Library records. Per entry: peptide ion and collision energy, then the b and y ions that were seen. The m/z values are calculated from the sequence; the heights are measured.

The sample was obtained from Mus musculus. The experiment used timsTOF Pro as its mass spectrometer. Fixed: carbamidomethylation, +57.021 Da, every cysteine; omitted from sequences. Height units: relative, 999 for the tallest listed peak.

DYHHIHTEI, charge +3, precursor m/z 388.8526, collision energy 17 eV
402.18 454 b6++
443.73 779 y7++
452.71 830 b7++
499.25 934 y4
517.23 999 b8++
525.26 454 y8++
553.22 584 b4
666.30 117 b5
749.39 804 y6

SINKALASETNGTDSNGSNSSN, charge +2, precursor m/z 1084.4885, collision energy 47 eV
315.17 999 b3
421.17 685 y4
514.30 752 b5
565.22 112 y6
627.38 965 b6
679.26 258 y7
698.42 640 b7
766.30 258 y8
785.45 719 b8
881.32 471 y9
914.49 247 b9
982.37 202 y10
1015.54 236 b10
1039.39 101 y11

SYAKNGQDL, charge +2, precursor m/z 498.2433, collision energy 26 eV
322.14 92 b3
432.21 234 y4
450.23 94 b4
546.25 183 y5
564.28 79 b5
621.30 162 b6
674.35 145 y6
745.38 999 y7
749.36 77 b7
864.38 194 b8
908.45 96 y8

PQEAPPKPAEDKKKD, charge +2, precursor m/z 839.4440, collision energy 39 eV
355.16 999 b3
426.20 708 b4
518.33 194 y4
523.25 650 b5
633.36 456 y5
748.40 514 b7
930.49 116 y8
1045.53 437 b10

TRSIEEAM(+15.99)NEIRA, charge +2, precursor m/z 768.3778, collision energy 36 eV
345.19 391 b3
359.24 840 y3
587.31 333 b5
602.33 304 y5
716.36 999 b6
787.39 275 b7
1048.47 507 b9
1078.48 348 y9

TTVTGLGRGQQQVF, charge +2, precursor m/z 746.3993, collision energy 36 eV
302.17 280 b3
393.21 420 y3
403.22 999 b4
460.24 186 b5
521.27 306 y4
573.32 333 b6
706.35 73 y6
786.45 400 b8
862.45 326 y7
919.47 160 y8
971.53 266 b10
1032.56 166 y9
1089.58 486 y10
1099.59 140 b11

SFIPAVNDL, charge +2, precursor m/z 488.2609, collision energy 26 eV
348.19 246 b3
361.17 338 y3
445.24 377 b4
531.28 400 y5
615.35 469 b6
628.33 999 y6
729.39 300 b7
741.41 400 y7
844.42 200 b8

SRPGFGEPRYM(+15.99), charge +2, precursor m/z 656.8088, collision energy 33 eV
329.12 938 y2
582.27 815 y4
602.30 461 b6
711.31 169 y5
731.35 630 b7
828.40 768 b8
972.42 999 y8
1069.48 630 y9